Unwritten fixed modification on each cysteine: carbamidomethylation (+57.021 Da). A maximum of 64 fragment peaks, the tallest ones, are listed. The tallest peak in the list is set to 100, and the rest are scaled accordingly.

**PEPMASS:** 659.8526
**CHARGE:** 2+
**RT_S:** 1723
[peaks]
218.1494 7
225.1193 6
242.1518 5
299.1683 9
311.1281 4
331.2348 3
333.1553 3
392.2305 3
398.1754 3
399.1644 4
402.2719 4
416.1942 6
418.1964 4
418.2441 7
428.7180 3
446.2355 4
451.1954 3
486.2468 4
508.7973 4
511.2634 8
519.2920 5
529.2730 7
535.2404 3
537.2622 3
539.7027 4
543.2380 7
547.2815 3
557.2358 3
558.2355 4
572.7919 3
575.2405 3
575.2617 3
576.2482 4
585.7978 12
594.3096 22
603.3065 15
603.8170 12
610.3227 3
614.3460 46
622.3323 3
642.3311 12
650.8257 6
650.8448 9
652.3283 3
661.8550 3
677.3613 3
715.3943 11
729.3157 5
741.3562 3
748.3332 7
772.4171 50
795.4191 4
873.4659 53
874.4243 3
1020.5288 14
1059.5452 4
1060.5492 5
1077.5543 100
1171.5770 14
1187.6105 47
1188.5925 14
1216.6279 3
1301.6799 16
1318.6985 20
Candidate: IQGFTGTPDAIAK
Probability: 99%
PTMs: none
Monoisotopic mass: 1317.6929 Da
Mass error: -1.7 ppm
Bond coverage: 10 of 12
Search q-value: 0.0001
Protein: SCO1/SenC family protein (CCNA_03618, A0A0H3CC20)
Protein positions: 120-132
Species: Caulobacter vibrioides
Precursor neutral mass: 1317.691 Da
Ion assignments: 218.15 is y2, 331.23 is y3, 402.27 is y4, 614.35 is y6, 715.39 is y7, 772.42 is y8, 873.47 is y9, 1020.53 is y10, 1077.55 is y11, 603.31 is y12(2+), 242.15 is b2, 299.17 is b3, 446.24 is b4, 547.28 is b5, 428.72 is y9-NH3(2+), 1059.55 is y11-H2O, 1187.61 is y12-H2O, 1188.59 is y12-NH3, 594.31 is y12-H2O(2+), 225.12 is b2-NH3, 529.27 is b5-H2O, 418.24 is a4, 519.29 is a5, 650.84 is precursor-H2O(2+), 1318.70 is precursor, 333.16 is internal-QGF, 1060.55 is y11-H2O isotope

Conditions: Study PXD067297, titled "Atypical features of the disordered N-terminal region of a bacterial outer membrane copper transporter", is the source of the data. The sample analysed here came from Caulobacter vibrioides NA1000. Digestion of the proteins employed trypsin. MS used: timsTOF Pro.